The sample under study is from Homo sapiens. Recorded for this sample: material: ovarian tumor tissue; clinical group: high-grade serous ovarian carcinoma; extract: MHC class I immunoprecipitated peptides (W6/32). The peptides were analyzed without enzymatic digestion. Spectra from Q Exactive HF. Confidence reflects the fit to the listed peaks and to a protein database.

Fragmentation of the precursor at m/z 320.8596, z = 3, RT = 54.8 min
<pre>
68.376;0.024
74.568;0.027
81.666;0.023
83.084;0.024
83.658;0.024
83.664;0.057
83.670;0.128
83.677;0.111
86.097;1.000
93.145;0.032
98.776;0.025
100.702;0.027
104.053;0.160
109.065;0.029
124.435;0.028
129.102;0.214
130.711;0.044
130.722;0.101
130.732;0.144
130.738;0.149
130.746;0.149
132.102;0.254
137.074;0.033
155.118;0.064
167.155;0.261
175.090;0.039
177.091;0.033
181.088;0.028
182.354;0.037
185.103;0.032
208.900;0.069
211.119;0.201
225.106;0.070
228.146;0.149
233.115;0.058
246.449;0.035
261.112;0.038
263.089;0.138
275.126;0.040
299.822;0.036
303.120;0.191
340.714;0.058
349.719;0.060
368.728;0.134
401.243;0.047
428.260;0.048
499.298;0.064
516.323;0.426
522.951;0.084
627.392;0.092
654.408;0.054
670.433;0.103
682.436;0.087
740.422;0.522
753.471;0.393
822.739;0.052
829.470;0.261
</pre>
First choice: ARLSAKMAL, probability 98%
Modified residues: none | Molecular formula: C41H77N13O11S | Calculated mass: 959.5586 Da | Mass error: -1.7 ppm | Matched intensity: 40% | Organism: Homo sapiens | Order not shown by the fragments: A1-R2, L3-S4, M7-A8
Fragment ions:
m/z 86.10: immonium L/I
m/z 104.05: immonium M
m/z 132.10: y1
m/z 211.12: b2-NH3
m/z 228.15: b2
m/z 428.26: b4
m/z 499.30: b5
m/z 627.39: b6
m/z 740.42: b7-H2O
m/z 829.47: b8